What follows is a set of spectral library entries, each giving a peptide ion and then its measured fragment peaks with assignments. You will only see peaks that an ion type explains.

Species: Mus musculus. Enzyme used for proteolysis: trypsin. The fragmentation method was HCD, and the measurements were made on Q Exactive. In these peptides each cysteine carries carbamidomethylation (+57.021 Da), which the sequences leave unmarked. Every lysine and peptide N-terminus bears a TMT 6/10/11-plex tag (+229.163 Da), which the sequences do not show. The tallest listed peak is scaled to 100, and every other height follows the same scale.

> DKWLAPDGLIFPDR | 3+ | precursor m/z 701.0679
112.0874 7 imm R-NH3
120.0811 31 imm F
158.0926 12 y1-NH3
175.1191 99 y1
213.0871 20 internal PD
230.1704 100 whole tag
345.1973 43 b1
351.7311 32 b2^2+
370.1723 29 y3-NH3
383.1923 8 internal PDGL
387.1990 21 y3
444.7712 71 b3^2+
501.3133 80 b4^2+
517.2375 8 y4-NH3
534.2667 14 y4
536.8319 35 b5^2+
642.8707 24 b7^2+
643.3748 30 b7^2+ iso1
647.3527 10 y5
671.3843 19 b8^2+
727.9267 9 b9^2+
817.4559 83 y7
860.5427 8 a3
888.5358 14 b3
932.4836 25 y8
973.6247 8 a4
1001.6147 12 b4
1011.5267 8 y9-H2O
1029.5361 18 y9
1030.5377 18 y9 iso1
1072.6545 8 b5
1073.6565 8 b5 iso1
Probability: 99%

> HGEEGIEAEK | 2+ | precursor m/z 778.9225
230.1705 100 whole tag
339.2336 19 a1
367.2296 24 b1
376.2762 28 y1
424.2507 3 b2
505.3195 10 y2
525.2964 3 a3
553.2947 9 b3
576.3542 17 y3
682.3378 11 b4
705.3967 11 y4
739.3566 12 b5
824.4470 7 a6
852.4412 8 b6
875.5026 11 y6
981.4822 10 b7
1004.5451 4 y7
1181.5535 3 b9
1190.6106 12 y9
Probability: 99%

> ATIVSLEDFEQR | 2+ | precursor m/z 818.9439
101.0715 6 imm Q
102.0554 5 imm E
112.0874 7 imm R-NH3
120.0812 30 imm F
157.1085 5 y1-H2O
158.0927 10 y1-NH3
175.1192 33 y1
201.1237 5 internal SL
230.1704 100 whole tag
273.2125 24 a1
277.1179 5 internal FE
285.1669 5 y2-H2O
286.1512 17 y2-NH3
301.2076 46 b1
303.1778 59 y2
374.2602 11 a2
384.2447 9 b2-H2O
402.2553 52 b2
487.3448 15 a3
497.3294 7 b3-H2O
515.3398 43 b3
579.2890 57 y4
614.4082 32 b4
683.4283 11 b5-H2O
694.3149 10 y5
701.4404 17 b5
796.5123 5 b6-H2O
814.5248 7 b6
943.5616 8 b7
1023.4753 10 y8
1058.5964 16 b8
1122.5452 7 y9
1336.6790 6 y11
1337.6750 8 y11 iso1
Probability: 99%

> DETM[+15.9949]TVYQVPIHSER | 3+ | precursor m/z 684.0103
101.0716 11 imm Q
110.0718 47 imm H
136.0759 100 imm Y
158.0928 6 y1-NH3
175.1192 32 y1
225.0980 8 internal HS
230.1705 37 whole tag
251.1503 5 internal IH
264.6303 13 y4^2+
292.1294 25 internal YQ
345.1972 15 b1
348.2031 10 internal PIH
369.6983 9 y6^2+
391.1942 19 y3
446.2447 6 a2
474.2406 21 b2
528.2534 29 y4
557.2778 24 b3-H2O
564.2771 6 internal PIHSE
575.2875 37 b3
641.3368 10 y5
658.3251 10 b4-CH4SO
721.3669 5 y6-NH3
722.3209 22 b4
738.3902 91 y6
759.3737 12 b5-CH4SO
805.3607 25 b5-H2O
823.3707 27 b5
837.4587 17 y7
858.4413 13 b6-CH4SO
904.4233 6 b6-H2O
922.4391 19 b6
965.5151 8 y8
1128.5813 10 y9
Probability: 99%

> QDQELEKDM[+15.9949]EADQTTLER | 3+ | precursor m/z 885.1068
112.0874 6 imm R-NH3
158.0924 14 y1-NH3
175.1191 66 y1
230.1703 48 whole tag
330.2348 14 a1
358.2291 22 b1
417.2456 5 y3
473.2562 58 b2
518.2933 8 y4
601.3152 8 b3
665.3751 10 b7^2+
702.3619 7 a4
722.8875 33 b8^2+
730.3577 21 b4
747.4006 43 y6
843.4391 7 b5
863.7733 46 precursor-CH4SO^3+
864.1073 100 precursor-CH4SO^3+ iso1
933.4658 11 y8
953.9537 5 b12^2+
972.4858 11 b6
1145.5399 18 y10-CH4SO
Probability: 99%